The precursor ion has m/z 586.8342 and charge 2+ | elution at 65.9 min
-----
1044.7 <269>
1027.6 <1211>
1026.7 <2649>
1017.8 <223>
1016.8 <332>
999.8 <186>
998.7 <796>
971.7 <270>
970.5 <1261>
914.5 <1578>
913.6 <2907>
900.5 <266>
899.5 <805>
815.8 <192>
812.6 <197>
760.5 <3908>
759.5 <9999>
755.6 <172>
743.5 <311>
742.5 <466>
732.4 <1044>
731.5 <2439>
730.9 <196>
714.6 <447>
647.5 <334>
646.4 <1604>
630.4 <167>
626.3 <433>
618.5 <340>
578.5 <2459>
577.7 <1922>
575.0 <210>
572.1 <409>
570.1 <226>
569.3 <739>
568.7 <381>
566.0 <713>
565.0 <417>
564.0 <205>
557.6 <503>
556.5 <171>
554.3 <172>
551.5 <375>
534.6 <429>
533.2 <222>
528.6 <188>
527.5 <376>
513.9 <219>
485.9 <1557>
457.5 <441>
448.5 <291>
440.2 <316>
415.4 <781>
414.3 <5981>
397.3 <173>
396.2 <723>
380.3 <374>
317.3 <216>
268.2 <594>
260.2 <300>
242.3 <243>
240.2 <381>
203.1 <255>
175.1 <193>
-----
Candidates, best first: {"RGFGPMLPGIK": "99%"}
Modified residues: none
Formula: C54H89N15O12S
Monoisotopic mass: 1171.6536 Da
Precursor mass error: +0.2 ppm
Matched intensity: 64%
Bonds covered: 6 of 10
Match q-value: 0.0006
Species: Bacillus subtilis
Precursor neutral mass: 1171.654 Da
Peak assignments:
  759.5 b7
  414.3 y4
  760.5 b7 isotope
  913.6 b9
  1026.7 b10
  731.5 a7
  577.7 prec-H2O++
  646.4 b6
  914.5 b9 isotope
  1027.6 b10 isotope
  415.4 y4 isotope
  742.5 b7-NH3
  527.5 y5
  647.5 b6 isotope
  1016.8 y10
  260.2 y2
  242.3 y2-H2O
  1017.8 y10 isotope
  317.3 y3

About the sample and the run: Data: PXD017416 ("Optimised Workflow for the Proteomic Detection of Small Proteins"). Origin (species): Bacillus subtilis subsp. subtilis str. 168. The sample: strain: 168 trp+; material: cells; extract: Lys-C digest; method: LTQ Orbitrap Elite, CID. Precursors were fragmented using CID. Low-resolution MS/MS; allow 0.5 m/z on fragment masses.